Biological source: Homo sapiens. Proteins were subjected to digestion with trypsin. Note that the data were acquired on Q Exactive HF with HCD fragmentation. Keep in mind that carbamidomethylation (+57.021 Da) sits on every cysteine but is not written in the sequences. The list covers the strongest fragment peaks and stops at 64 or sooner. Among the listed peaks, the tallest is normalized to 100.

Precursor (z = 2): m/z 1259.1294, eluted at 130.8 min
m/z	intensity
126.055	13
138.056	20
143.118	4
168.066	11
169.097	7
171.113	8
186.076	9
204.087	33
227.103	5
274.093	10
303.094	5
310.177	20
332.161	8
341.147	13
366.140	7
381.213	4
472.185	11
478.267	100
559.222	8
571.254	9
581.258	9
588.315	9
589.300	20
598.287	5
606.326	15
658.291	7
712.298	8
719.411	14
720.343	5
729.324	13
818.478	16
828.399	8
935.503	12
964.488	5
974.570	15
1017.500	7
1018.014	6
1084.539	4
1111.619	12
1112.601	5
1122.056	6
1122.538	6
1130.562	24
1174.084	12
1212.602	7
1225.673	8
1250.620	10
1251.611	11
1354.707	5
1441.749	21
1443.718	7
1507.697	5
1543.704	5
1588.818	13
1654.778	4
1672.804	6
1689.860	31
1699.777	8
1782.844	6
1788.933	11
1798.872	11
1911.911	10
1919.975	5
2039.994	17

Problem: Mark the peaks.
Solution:
  143.118 a2
  169.097 internal-PA
  171.113 b2
  227.103 internal-PE
  310.177 y2
  332.161 internal-PAY
  341.147 internal-PEN
  381.213 y3
  472.185 internal-PENM
  478.267 y4
  571.254 internal-PENMV
  581.258 b6-NH3
  589.300 y5-NH3
  598.287 b6
  606.326 y5
  712.298 b7-NH3
  719.411 y6
  729.324 b7
  818.478 y7
  828.399 b8
  974.570 y9
  1111.619 y10
  1122.056 y20-NH3++
  1130.562 y20++
  1174.084 y21++
  1225.673 y11
  1250.620 parent-NH3++
  1354.707 y12
  1441.749 y13
  1543.704 b14
  1588.818 y14
  1689.860 y15
  1699.777 b16
  1788.933 y16
  1919.975 y17
  2039.994 b19

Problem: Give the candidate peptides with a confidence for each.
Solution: AVSPENMVTFSENHGVVIQPAYK
Certainty: confident, 99%